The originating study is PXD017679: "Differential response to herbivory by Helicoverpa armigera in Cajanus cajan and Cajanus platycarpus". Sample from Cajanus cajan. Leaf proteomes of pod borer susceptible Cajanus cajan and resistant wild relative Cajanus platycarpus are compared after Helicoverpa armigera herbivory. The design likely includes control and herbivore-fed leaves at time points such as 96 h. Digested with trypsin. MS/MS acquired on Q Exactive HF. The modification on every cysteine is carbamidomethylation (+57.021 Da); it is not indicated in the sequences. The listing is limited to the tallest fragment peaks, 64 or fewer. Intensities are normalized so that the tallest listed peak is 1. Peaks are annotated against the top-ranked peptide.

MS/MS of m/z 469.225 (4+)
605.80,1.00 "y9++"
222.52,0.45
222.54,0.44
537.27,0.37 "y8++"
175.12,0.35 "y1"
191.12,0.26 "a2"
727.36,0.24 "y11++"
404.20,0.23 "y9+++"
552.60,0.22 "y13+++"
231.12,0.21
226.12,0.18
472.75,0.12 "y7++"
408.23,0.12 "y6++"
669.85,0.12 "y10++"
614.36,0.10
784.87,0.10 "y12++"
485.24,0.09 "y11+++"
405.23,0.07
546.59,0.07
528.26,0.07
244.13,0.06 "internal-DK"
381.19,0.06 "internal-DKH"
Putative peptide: FASDDKHEENEQIRR (high, 99%)
Elemental formula: C77H120N26O29 | Theoretical neutral mass: 1872.8715 Da | Backbone bonds with an ion: 9 of 14 | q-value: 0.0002 | Order not shown by the fragments: F1-A2, N10-R14